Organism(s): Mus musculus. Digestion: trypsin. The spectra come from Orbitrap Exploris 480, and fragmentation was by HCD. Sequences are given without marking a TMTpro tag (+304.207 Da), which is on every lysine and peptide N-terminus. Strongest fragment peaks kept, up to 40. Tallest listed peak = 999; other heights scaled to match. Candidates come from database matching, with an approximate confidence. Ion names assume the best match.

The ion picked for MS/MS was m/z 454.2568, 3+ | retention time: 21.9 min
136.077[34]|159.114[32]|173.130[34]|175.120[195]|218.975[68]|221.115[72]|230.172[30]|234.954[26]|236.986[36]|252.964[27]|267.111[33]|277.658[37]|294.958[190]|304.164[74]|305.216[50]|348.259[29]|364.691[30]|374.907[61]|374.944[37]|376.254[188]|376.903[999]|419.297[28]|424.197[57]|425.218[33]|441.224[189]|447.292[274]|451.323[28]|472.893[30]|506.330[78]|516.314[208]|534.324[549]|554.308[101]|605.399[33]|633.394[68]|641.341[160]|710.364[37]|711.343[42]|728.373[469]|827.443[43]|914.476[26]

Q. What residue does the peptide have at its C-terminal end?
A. Arginine, symbol R.

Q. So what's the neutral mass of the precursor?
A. The calculation (m/z − 1.00728) × 3 returns 1359.749 Da.

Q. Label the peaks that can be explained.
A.
175.120  y1
304.164  y2
441.224  y3
221.115  y3^2+
554.308  y4
277.658  y4^2+
641.341  y5
728.373  y6
364.691  y6^2+
827.443  y7
914.476  y8
376.254  b1
447.292  b2
534.324  b3
633.394  b4
424.197  y3-NH3
710.364  y6-H2O
711.343  y6-NH3
516.314  b3-H2O
348.259  a1
419.297  a2
506.330  a3
605.399  a4
267.111  internal HE
425.218  internal SSLH
305.216  cleaved tag

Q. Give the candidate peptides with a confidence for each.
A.
#1 AASVSSLHER (confidence 0.99)